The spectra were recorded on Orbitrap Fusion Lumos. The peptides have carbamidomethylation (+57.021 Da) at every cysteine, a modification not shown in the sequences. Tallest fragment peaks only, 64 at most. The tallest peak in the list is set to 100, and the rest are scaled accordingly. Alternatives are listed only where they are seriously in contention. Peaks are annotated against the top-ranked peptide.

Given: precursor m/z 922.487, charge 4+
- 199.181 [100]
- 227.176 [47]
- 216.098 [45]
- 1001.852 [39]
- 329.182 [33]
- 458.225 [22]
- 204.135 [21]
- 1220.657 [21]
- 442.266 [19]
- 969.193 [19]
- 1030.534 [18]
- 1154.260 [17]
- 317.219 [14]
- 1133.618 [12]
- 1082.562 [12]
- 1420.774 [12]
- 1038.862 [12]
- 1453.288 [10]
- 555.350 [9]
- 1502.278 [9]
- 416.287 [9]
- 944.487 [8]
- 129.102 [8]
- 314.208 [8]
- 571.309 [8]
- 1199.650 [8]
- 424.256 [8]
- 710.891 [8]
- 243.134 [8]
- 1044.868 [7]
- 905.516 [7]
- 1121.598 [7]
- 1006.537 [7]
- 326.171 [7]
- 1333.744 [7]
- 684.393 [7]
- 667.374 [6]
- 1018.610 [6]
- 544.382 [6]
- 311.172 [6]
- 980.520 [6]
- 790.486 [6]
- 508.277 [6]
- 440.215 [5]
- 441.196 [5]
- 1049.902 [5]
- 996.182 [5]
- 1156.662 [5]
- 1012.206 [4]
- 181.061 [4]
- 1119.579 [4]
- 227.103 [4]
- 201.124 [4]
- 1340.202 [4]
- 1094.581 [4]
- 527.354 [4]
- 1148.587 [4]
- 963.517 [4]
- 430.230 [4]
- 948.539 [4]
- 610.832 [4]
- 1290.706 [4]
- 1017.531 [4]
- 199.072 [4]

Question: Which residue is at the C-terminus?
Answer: K, that is, lysine.

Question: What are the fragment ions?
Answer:
129.102 → y1-18
199.181 → a2
201.124 → int(IS)
204.135 → y2
216.098 → int(SQ)
227.103 → int(EP)
227.176 → b2
243.134 → int(LE)
311.172 → int(ISQ-18)
314.208 → b3
317.219 → y3
326.171 → int(PEV)
329.182 → int(ISQ)
416.287 → y4
424.256 → b4-18
442.266 → b4
458.225 → int(SQLE)
527.354 → y5-17
544.382 → y5
555.350 → b5
610.832 → y11^2+
667.374 → y12^2+
684.393 → b6
710.891 → y13^2+
790.486 → y7
905.516 → y8
1001.852 → y27^3+
1030.534 → y19^2+
1044.868 → y28^3+
1082.562 → y29^3+
1094.581 → y20^2+
1133.618 → y10
1154.260 → y31^3+
1156.662 → y11-64
1199.650 → y22^2+
1220.657 → y11
1290.706 → y24-98^2+
1333.744 → y12
1420.774 → y13
1453.288 → y27-98^2+
1502.278 → y27^2+

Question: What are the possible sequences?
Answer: IISQLEPEVLS[Phospho]PIKPADDQLSLSDLDM[Oxidation]VKVIGK
Reliability: very high, 99%
Other candidates: none

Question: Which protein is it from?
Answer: Mitogen-activated protein kinase kinase 2 (MKK2, Q9S7U9), residues 46 to 78.